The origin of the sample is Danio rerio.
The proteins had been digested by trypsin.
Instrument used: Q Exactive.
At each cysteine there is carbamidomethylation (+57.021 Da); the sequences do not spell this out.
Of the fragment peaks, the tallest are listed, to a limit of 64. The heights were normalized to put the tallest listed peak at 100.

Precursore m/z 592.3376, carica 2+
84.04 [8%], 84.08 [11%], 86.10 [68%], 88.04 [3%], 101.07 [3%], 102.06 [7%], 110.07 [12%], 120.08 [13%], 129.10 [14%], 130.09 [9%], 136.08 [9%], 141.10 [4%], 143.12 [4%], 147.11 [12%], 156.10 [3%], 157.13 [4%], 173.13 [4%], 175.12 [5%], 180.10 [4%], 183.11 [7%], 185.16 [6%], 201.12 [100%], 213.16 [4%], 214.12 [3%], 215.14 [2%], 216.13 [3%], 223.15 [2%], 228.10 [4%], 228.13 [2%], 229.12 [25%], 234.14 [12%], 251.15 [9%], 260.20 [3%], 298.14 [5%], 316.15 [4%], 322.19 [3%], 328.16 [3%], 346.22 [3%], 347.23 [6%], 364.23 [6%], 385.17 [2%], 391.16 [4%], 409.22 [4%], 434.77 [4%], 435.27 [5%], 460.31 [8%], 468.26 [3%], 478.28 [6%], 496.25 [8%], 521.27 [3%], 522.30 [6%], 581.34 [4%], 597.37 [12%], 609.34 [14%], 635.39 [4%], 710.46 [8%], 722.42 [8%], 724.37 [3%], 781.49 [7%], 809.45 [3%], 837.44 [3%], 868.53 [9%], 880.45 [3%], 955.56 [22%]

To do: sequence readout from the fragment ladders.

Charge 2+ and m/z 592.3376 put the neutral mass of the precursor at 1182.661 Da.

y-ion series, C-terminus onward, starting at 19.018 (water plus a proton):
y1 147.11: +128.09 = K
y2 234.14: +87.03 = S
y3 347.23: +113.09 = L/I
y4 460.31: +113.08 = L/I
y5 597.37: +137.06 = H
y6 710.46: +113.09 = L/I
y7 781.49: +71.03 = A
y8 868.53: +87.04 = S
y9 955.56: +87.03 = S
Difference between MH+ and the last y ion: 228.11 = a gap, perhaps D + L/I, or E + V, or M + P

From the N-terminus, the b series, with one proton (1.007) as its origin:
b2 229.12: +228.11 = a gap, perhaps D + L/I, or E + V, or M + P
b3 316.15: +87.03 = S
b? 724.37: +408.22 = a gap (residues unknown)
b? 837.44: +113.07 = L/I
From the end of the b ladder to the whole peptide (MH+, less water): 328.22 = a gap (residues unknown)

That gives [gap 228.11]SSALHLLSK; these steps do not settle the rest. Mass does not tell L from I, so L stands for either.

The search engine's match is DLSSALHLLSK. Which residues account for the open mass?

228.11: DL, 228.111 by calculation
Peptide mass: 1182.661 Da (calculated).

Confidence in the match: very strong
Annotated peaks:
mz,ion
84.08,Imm-K-17
86.10,Imm-L/I
88.04,a1
110.07,Imm-H
129.10,y1-18
130.09,y1-17
147.11,y1
201.12,a2
216.13,y2-18
223.15,int LH-28
229.12,b2
234.14,y2
251.15,int LH
298.14,b3-18
316.15,b3
322.19,int ALH
347.23,y3
364.23,int LHL
385.17,b4-18
409.22,int SALH
434.77,y8^2
435.27,int ALHL
460.31,y4
478.28,y9^2
597.37,y5
710.46,y6
724.37,b7
781.49,y7
809.45,a8
837.44,b8
868.53,y8
955.56,y9